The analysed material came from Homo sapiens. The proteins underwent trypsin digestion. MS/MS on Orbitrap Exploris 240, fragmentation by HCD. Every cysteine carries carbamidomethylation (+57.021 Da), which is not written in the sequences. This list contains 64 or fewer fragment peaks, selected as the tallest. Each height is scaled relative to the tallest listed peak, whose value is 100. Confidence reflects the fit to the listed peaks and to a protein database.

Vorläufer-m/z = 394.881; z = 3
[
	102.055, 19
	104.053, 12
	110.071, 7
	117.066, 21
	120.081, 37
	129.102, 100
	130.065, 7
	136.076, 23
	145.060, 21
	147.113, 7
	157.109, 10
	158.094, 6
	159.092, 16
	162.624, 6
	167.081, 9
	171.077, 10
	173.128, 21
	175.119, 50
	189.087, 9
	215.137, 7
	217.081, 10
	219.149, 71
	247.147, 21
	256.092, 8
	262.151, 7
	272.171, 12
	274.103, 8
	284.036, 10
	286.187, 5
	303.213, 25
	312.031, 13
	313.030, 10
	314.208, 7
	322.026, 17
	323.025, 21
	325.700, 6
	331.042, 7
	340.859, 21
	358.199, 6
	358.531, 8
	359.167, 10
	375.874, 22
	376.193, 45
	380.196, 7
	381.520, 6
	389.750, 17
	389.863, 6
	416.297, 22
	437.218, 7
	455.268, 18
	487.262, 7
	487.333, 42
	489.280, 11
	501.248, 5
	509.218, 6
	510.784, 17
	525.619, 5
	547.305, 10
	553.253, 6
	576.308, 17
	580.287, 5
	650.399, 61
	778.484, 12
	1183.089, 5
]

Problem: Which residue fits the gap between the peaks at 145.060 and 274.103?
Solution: The peaks are 129.043 apart, matching glutamate (E) with residue mass 129.043.

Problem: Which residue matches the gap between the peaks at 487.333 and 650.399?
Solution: Observed difference: 163.066. Matching residue: tyrosine (Y). Residue mass: 163.063.

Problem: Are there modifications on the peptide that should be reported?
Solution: None.

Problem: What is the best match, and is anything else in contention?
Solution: GSEMKYALKR
Est. probability: 99%

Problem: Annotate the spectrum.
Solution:
  102.055 imm. E
  104.053 imm. M
  117.066 a2
  136.076 imm. Y
  145.060 b2
  157.109 y1-H2O
  158.094 y1-NH3
  175.119 y1
  256.092 b3-H2O
  274.103 b3
  286.187 y2-NH3
  303.213 y2
  325.700 y5++
  375.874 y9+++
  389.750 y6++
  416.297 y3
  455.268 y7++
  487.333 y4
  510.784 y8-H2O++
  650.399 y5
  778.484 y6